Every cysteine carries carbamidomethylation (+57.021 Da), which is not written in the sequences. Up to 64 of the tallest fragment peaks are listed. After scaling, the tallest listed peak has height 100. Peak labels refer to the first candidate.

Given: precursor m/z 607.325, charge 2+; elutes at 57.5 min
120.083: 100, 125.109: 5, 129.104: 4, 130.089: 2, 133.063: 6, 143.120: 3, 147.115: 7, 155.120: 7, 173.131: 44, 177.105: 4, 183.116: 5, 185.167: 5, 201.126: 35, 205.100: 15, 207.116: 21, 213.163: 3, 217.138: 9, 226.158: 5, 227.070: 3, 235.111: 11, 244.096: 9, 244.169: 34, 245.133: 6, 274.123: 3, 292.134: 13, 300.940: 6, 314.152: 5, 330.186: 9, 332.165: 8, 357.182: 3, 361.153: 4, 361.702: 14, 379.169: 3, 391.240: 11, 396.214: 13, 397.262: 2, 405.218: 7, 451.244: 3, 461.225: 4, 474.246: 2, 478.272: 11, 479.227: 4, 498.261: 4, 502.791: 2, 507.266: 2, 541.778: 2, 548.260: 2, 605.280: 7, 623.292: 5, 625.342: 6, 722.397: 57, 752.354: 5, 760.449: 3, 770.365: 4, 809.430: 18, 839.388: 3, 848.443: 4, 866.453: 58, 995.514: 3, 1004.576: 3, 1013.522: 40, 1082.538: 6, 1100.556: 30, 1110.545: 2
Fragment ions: y1 +K 147.115, y2 +P 244.169, y3 +F 391.240, y4 +S 478.272, y5 +F 625.342, y6 +P 722.397, y6(2+) 361.702, y7 +S 809.430, y8 +G 866.453, y9 +F 1013.522, y9(2+) 507.266, y10 +S 1100.556, b2 +LS 201.126, b4 +FG 405.218, y1-H2O 129.104, y1-NH3 130.089, y2-H2O 226.158, y7-H2O(2+) 396.214, y8-H2O 848.443, y9-H2O 995.514, y9-H2O(2+) 498.261, y10-H2O 1082.538, y10-H2O(2+) 541.778, b2-H2O 183.116, b3-H2O 330.186, b5-H2O 474.246, a2 173.131, int(FG-CO) 177.105, int(FG) 205.100, int(SF-CO) 207.116, int(PF-CO) 217.138, int(SF) 235.111, int(PF) 245.133, int(SFG-H2O) 274.123, int(SFG) 292.134, int(SPF-H2O) 314.152, int(SPF) 332.165, int(SFGS) 379.169, immonium F 120.083
Best candidate: LSFGSPFSFPK
ID confidence: 0.99
Modifications: none
Chemical formula: C60H84N12O15
Monoisotopic mass: 1212.6179 Da
Backbone bonds with an ion: 10 of 10
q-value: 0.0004
Precursor neutral mass: 1212.635 Da

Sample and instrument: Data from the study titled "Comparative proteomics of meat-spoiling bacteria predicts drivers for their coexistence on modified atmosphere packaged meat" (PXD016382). Recorded for this sample: material: bacterial cells; medium: meat simulation medium; time: exponential growth phase. The protease used was trypsin. Note that the data were acquired on Q Exactive HF-X with HCD fragmentation.